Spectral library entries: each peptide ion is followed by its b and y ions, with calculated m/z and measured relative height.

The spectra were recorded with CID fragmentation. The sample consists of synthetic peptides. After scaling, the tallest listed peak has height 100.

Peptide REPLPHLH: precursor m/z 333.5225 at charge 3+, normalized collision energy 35
156.077 6 y1
192.106 3 b3^2
248.648 3 b4^2
252.140 90 y4^2
269.161 8 y2
286.151 38 b2
357.208 16 y6^2
365.703 11 b6^2
383.204 86 b3
406.220 14 y3
421.730 3 y7^2
496.288 44 b4
503.272 100 y4

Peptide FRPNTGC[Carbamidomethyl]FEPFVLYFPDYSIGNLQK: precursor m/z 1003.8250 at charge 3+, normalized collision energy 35
388.255 1 y3
502.298 3 y4
555.245 2 b9^2
559.320 8 y5
567.793 7 y10^2
641.327 12 y11^2
672.404 5 y6
673.342 3 b6
677.306 3 b11^2
722.859 1 y12^2
726.840 18 b12^2
759.436 9 y7
779.401 3 y13^2
783.382 27 b13^2
864.914 60 b14^2
902.469 1 y15^2
922.499 6 y8
938.448 100 b15^2
950.996 9 y16^2
980.441 3 b8
986.974 3 b16^2
1037.526 5 y9
1044.488 1 b17^2
1109.483 10 b9
1126.020 8 b18^2
1134.579 96 y10
1169.536 6 b19^2
1226.078 4 b20^2
1254.588 6 b21^2
1281.647 38 y11
1311.610 5 b22^2
1353.604 4 b11
1368.152 5 b23^2
1432.181 6 b24^2
1444.711 19 y12
1452.673 4 b12
1557.795 6 y13
1565.757 4 b13
1728.820 4 b14
1875.889 2 b15

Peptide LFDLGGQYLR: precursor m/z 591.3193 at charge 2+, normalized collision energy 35
175.119 4 y1
261.160 20 b2
288.203 30 y2
347.188 1 y6^2
376.187 60 b3
403.730 1 y7^2
451.266 13 y3
461.243 30 y8^2
489.271 25 b4
534.777 11 y9^2
546.292 21 b5
579.325 6 y4
603.314 2 b6
636.346 34 y5
693.368 100 y6
731.372 7 b7
806.452 30 y7
894.436 4 b8
921.479 82 y8
1007.520 10 b9
1068.547 3 y9

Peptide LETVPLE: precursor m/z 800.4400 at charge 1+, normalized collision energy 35
261.145 2 y2
344.182 4 b3
358.197 100 y3
443.250 11 b4
457.266 9 y4
540.303 3 b5
653.387 11 b6

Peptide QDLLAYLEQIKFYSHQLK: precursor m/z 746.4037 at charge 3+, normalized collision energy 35
244.093 2 b2
357.177 6 b3
388.255 2 y3
461.743 3 y7^2
470.261 2 b4
525.314 12 y4
541.298 1 b5
582.332 3 y9^2
612.346 6 y5
646.362 7 y10^2
704.361 3 b6
710.883 6 y11^2
731.901 1 b12^2
767.425 36 y12^2
775.410 6 y6
848.956 81 y13^2
884.475 100 y14^2
922.478 12 y7
925.478 1 b15^2
941.017 39 y15^2
989.507 1 b16^2
997.559 36 y16^2
1046.049 1 b17^2
1050.573 3 y8
1055.073 5 y17^2

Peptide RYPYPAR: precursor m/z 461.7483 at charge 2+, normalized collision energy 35
175.119 66 y1
246.156 3 y2
290.648 3 b4^2
302.166 3 y5^2
320.172 23 b2
339.174 12 b5^2
343.209 14 y3
374.692 3 b6^2
383.698 9 y6^2
417.224 9 b3
506.272 4 y4
580.288 79 b4
603.325 100 y5
677.341 4 b5
748.378 85 b6
766.388 65 y6

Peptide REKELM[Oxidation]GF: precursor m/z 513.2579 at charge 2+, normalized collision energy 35
166.086 3 y1
223.108 4 y2
286.151 3 b2
328.690 1 b5^2
370.143 100 y3
402.208 8 b6^2
414.246 6 b3
430.718 11 b7^2
483.227 5 y4
543.289 7 b4
656.373 16 b5
740.365 3 y6
803.408 3 b6
860.429 2 b7

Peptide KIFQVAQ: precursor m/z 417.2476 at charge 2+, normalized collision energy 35
147.076 35 y1
218.114 36 y2
242.186 12 b2
308.694 2 b5^2
317.182 20 y3
344.213 10 b6^2
389.255 25 b3
445.241 16 y4
517.313 25 b4
592.309 20 y5
616.382 62 b5
687.419 100 b6